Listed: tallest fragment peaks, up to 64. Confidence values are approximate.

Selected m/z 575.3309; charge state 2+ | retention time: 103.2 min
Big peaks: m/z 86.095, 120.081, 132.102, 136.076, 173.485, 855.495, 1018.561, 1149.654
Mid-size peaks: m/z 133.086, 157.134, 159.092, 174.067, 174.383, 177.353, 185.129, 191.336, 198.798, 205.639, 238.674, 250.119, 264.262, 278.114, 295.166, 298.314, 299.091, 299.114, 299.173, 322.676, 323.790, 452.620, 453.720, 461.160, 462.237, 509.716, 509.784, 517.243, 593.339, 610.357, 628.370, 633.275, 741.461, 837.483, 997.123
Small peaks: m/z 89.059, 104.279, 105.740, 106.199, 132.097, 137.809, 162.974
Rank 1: ALLSATALNYL
Reliability: 99%
Other candidates: nothing close
Mods: none | Formula: C53H88N12O16 | Monoisotopic mass: 1148.6441 Da | Explained intensity: 57% | Bonds covered: 6 of 10 | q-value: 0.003 | Protein match: Serine incorporator 1 (SERINC1, Q9NRX5) | Protein positions: 197-207 | Taxon: Homo sapiens
Assignments: 86.095 -> imm L/I | 132.102 -> y1 | 136.076 -> imm Y | 157.134 -> a2 | 185.129 -> b2 | 250.119 -> NY-CO internal | 278.114 -> NY internal | 295.166 -> y2 | 299.173 -> ALN internal | 462.237 -> ALNY internal | 593.339 -> y5 | 610.357 -> b7-H2O | 628.370 -> b7 | 741.461 -> b8 | 837.483 -> b9-H2O | 855.495 -> b9 | 1018.561 -> b10 | 1149.654 -> parent

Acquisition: Sample origin: Homo sapiens. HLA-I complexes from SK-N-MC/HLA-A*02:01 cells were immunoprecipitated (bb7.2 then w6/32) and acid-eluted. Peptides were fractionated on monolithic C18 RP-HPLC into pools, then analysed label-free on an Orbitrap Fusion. Conditions of this sample: run type: fraction series; strain: SK-N-MC expressing HLA-A*02:01; material: cells; health: Ewing sarcoma; treatment: untreated; extract: HLA class I peptides (bb7.2 immunoprecipitation); fraction: 7. The peptides went into the measurement without being digested by a protease. Data were collected on Orbitrap Fusion.